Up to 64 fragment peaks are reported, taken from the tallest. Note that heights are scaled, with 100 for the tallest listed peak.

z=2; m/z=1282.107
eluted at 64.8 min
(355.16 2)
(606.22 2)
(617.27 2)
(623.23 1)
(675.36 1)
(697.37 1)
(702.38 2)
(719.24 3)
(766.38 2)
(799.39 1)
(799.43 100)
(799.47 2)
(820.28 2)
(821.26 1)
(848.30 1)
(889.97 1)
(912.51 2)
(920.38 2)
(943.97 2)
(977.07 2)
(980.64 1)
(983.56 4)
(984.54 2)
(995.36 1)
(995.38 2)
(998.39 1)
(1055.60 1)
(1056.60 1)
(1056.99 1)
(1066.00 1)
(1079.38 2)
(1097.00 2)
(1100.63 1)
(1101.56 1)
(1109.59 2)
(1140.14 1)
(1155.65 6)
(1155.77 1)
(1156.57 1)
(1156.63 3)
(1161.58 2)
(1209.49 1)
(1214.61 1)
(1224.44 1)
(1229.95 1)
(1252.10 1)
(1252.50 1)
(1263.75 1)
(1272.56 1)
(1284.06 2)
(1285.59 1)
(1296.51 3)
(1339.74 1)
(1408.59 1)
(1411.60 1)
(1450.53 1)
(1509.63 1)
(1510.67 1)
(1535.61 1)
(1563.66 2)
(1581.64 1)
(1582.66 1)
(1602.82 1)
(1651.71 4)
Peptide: (cam)-ANC(cam)SDNEFTQALTAAIPPESLTR (0.35)
Measured neutral mass: 2562.199 Da
Ion assignments: y6 at 702.38, b6 at 719.24, y7 at 799.43, y8 at 912.51, y9 at 983.56, b8 at 995.36, b9-NH3 at 1079.38, y11 at 1155.65, b10 at 1224.44, y13 at 1339.74, b12 at 1408.59, b13 at 1509.63, b14-NH3 at 1563.66, b15 at 1651.71

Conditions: The sample under study is from Homo sapiens. Sample conditions: strain: FreeStyle 293-F; material: cells; treatment: biotinylated GCGR agonist; dose: 1 µM; time: 10 min. Digestion enzyme: trypsin.